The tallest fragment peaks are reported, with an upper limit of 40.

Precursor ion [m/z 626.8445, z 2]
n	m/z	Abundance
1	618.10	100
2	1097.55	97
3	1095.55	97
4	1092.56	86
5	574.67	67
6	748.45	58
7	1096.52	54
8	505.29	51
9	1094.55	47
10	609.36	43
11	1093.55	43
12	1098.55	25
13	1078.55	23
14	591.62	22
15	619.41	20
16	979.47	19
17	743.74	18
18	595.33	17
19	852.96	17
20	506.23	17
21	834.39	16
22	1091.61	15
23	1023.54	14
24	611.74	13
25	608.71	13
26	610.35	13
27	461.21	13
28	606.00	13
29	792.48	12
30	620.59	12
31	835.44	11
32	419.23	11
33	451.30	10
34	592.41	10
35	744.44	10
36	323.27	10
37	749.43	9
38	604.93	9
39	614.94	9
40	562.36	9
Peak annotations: 505.29 y(5); 834.39 y(8) +SLE; 419.23 b(1) +(tmtpro)-N; 506.23 b(2) +S; 619.41 b(3) +L; 748.45 b(4) +E; 835.44 b(5) +S; 979.47 b(7) +SG; 1078.55 b(8) +V; 618.10 precursor-H2O++; 749.43 b(4) iso1
Assignment: (tmtpro)-NSLESSGVR, probability 0.99
PTMs: a TMTpro tag on the N-terminus; Cleavages seen: 7 of 8; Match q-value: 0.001; Stretches of unproven order: S6-G7

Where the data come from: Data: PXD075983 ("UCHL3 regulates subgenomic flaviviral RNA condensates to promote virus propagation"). The sample was obtained from Homo sapiens. Experimental condition: strain: HEK293; material: streptavidin pulldown of cell lysate; extract: biotinylated proteins (BASU proximity labelling, streptavidin enrichment); mixed conditions: ZIKV sfRNA-BoxB or control RNA motif, Zika virus or mock infection. Protease used: trypsin. Measured on Q Exactive HF (CID). The fragment scans are low resolution (about ±0.5 m/z).